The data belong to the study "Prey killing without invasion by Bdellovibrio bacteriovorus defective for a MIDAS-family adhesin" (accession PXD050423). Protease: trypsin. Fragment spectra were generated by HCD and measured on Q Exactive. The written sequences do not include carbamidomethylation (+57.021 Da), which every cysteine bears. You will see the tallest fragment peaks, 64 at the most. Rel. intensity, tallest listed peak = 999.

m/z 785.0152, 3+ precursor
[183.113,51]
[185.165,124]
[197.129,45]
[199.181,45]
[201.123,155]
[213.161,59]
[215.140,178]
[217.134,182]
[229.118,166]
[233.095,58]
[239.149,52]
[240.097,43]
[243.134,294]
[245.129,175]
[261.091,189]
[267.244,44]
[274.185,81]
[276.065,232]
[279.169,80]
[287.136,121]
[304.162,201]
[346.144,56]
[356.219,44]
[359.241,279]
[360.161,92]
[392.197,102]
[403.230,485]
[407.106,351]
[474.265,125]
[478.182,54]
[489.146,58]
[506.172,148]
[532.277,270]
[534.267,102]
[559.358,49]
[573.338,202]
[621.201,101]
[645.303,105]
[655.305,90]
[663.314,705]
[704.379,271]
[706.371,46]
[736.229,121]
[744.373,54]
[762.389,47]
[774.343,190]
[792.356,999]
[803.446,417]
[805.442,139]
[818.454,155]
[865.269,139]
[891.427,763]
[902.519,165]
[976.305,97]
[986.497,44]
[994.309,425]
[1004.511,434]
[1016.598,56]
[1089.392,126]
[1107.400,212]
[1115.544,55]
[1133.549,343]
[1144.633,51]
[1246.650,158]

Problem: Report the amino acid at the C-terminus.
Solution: It is glutamate (E).

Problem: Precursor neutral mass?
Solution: 2352.024 Da, the result of (m/z minus 1.00728) times 3.

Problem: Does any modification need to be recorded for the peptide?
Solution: Negative.

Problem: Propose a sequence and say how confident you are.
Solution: CDMVDDEELLELVEMEVRE
ID confidence: 0.99

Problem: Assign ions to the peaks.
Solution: [(185.165, "internal-LV-CO"), (201.123, "internal-VE-CO"), (213.161, "internal-LV"), (215.140, "internal-EL-CO"), (229.118, "internal-VE"), (233.095, "internal-EM-CO"), (243.134, "internal-EL"), (261.091, "internal-EM"), (276.065, "b2+"), (287.136, "y2-NH3+"), (304.162, "y2+"), (346.144, "internal-DMV"), (356.219, "internal-ELL"), (360.161, "internal-VEM"), (403.230, "y3+"), (407.106, "b3+"), (478.182, "a4+"), (489.146, "internal-DDEE"), (506.172, "b4+"), (532.277, "y4+"), (621.201, "b5+"), (645.303, "y5-H2O+"), (663.314, "y5+"), (736.229, "b6+"), (774.343, "y6-H2O+"), (792.356, "y6+"), (865.269, "b7+"), (891.427, "y7+"), (976.305, "b8-H2O+"), (986.497, "y8-H2O+"), (994.309, "b8+"), (1004.511, "y8+"), (1089.392, "b9-H2O+"), (1107.400, "b9+"), (1115.544, "y9-H2O+"), (1133.549, "y9+")]

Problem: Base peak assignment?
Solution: The peak at m/z 792.356 is assigned to y6+, which represents the last 6 residues (EMEVRE), charge 1+.

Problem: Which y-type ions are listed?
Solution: y2, y3, y4, y5, y6, y7, y8 and y9.

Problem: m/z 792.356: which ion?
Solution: What appears at m/z 792.356 is y6+, namely the last 6 residues (EMEVRE), charge 1+.